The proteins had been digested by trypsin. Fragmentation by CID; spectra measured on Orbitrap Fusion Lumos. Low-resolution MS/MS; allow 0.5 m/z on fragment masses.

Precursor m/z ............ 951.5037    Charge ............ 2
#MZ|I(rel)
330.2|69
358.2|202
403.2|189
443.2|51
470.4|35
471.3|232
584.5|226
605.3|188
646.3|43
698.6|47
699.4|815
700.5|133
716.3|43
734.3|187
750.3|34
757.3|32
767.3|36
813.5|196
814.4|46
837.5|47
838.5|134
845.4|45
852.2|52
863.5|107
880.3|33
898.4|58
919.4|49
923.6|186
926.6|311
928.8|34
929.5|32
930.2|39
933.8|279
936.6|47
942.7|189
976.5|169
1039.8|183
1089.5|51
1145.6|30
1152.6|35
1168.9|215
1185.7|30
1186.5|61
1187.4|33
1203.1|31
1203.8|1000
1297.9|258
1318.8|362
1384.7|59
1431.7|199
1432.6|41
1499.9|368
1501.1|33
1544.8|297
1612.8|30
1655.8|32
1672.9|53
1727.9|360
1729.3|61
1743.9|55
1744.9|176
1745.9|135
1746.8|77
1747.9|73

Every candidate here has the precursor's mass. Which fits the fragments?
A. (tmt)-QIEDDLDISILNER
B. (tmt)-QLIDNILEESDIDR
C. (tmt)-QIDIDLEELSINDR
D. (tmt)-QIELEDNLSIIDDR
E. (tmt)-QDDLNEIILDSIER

B, i.e. (tmt)-QLIDNILEESDIDR. In terms of matched b and y ions, the counts are 7 for A, 24 for B, 11 for C, 8 for D and 4 for E.

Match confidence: very strong, 99%
Matched peaks:
a1	330.2
b1	358.2
y3	403.2
a2	443.2
b2	471.3
b3	584.5
y5	605.3
b4	699.4
b4 isotope	700.5
y6	734.3
b5	813.5
b5 isotope	814.4
y7-H2O	845.4
y7	863.5
b6	926.6
p-H2O 2+	942.7
y8	976.5
b7	1039.8
y9	1089.5
b8	1168.9
y10-H2O	1185.7
y10-NH3	1186.5
y10-NH3 isotope	1187.4
y10	1203.8
b9	1297.9
y11	1318.8
b10	1384.7
y12	1431.7
y12 isotope	1432.6
b11	1499.9
b11 isotope	1501.1
y13	1544.8
b12	1612.8
b13	1727.9